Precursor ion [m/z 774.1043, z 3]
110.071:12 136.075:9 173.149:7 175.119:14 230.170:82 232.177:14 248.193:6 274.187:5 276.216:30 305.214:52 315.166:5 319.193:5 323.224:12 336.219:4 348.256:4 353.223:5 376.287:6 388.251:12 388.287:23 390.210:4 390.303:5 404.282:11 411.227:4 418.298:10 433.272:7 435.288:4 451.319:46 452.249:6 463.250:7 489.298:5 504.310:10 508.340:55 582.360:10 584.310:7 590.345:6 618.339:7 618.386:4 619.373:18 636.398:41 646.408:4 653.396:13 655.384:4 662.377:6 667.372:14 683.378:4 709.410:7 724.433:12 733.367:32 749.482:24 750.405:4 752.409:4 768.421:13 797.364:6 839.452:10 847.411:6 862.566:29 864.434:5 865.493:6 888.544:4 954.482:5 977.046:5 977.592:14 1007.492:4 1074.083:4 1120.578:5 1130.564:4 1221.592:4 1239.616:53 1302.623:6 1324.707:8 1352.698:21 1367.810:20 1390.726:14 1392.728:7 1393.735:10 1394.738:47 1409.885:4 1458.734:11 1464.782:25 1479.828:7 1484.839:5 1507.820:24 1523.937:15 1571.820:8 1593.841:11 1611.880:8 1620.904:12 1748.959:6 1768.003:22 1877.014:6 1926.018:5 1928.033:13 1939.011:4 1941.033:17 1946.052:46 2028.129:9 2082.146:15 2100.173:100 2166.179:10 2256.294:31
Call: [TMTpro]-M[Oxidation]TEDNK[TMTpro]DLIQGK[TMTpro]
P(correct): 99%
Chemical formula: C81[13C]21H173N19[15N]6O32S
Monoisotopic mass: 2319.2926 Da
Protein: Protein disulfide-isomerase A3 (Pdia3, P27773)
Termini: one end was not made by the enzyme
What each peak is: 451.319 = y1, 508.340 = y2, 636.398 = y3, 749.482 = y4, 862.566 = y5, 977.592 = y6, 489.298 = y6^2+, 1409.885 = y7, 1523.937 = y8, 1768.003 = y10, 452.249 = b1, 797.364 = b4, 1458.734 = b7, 1571.820 = b8, 618.386 = y3-H2O, 619.373 = y3-NH3, 618.339 = b3-CH4SO, 733.367 = b4-CH4SO, 847.411 = b5-CH4SO, 1394.738 = b7-CH4SO, 1507.820 = b8-CH4SO, 1620.904 = b9-CH4SO, 1748.959 = b10-CH4SO, 768.421 = p-NH3^3+, 662.377 = DNK[TMTpro] internal, 305.214 = intact tag

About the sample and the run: Species: Mus musculus. Proteolysis: trypsin. Data acquired on Orbitrap Fusion Lumos.